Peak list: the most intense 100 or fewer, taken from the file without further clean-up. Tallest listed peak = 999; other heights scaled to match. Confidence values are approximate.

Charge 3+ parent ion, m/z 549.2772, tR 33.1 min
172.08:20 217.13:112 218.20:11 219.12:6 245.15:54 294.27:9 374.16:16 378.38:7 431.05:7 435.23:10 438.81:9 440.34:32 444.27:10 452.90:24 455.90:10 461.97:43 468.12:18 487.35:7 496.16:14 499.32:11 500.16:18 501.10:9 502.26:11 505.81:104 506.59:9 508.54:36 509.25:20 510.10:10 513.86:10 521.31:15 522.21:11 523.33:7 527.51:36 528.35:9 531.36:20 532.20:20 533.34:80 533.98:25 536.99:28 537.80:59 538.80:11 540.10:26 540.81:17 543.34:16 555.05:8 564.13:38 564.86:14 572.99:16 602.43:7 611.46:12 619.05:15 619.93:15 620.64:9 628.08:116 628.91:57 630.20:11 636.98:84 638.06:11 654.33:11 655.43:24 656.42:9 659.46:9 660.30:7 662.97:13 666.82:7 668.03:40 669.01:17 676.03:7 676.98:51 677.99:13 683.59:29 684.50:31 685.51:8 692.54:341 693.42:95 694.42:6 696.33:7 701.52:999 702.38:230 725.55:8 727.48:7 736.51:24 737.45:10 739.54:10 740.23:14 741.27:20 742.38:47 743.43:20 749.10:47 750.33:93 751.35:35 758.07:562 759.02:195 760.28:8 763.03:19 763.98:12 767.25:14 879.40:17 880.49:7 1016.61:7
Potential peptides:
* MLEQQHHSFTLFK, probability 0.99
Modifications: none; Elemental formula: C75H112N20O20S; Precursor mass error: +0.9 ppm; Bonds covered: 8 of 12; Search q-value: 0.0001; Neutral mass: 1644.810 Da; Residues whose order the peaks leave open: Q4-H6, F9-L11
Fragment matches: y5 (655.43) | y6 (742.38) | y7++ (440.34) | y10++ (636.98) | y11++ (701.52) | y12++ (758.07) | y12+++ (505.81) | b2 (245.15) | b7++ (452.90) | b11++ (676.98) | b12++ (750.33) | y10-H2O++ (628.08) | y11-H2O++ (692.54) | b11-H2O++ (668.03) | a2 (217.13) | y5 M+1 (656.42) | y6 M+1 (743.43)

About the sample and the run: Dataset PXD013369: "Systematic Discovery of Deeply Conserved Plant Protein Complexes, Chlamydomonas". The sample under study is from Chlamydomonas reinhardtii. Sample details: run type: fraction series; material: whole cells; fraction: 50. Digestion: trypsin. Fragmentation: CID. The fragment scans are low resolution (about ±0.5 m/z).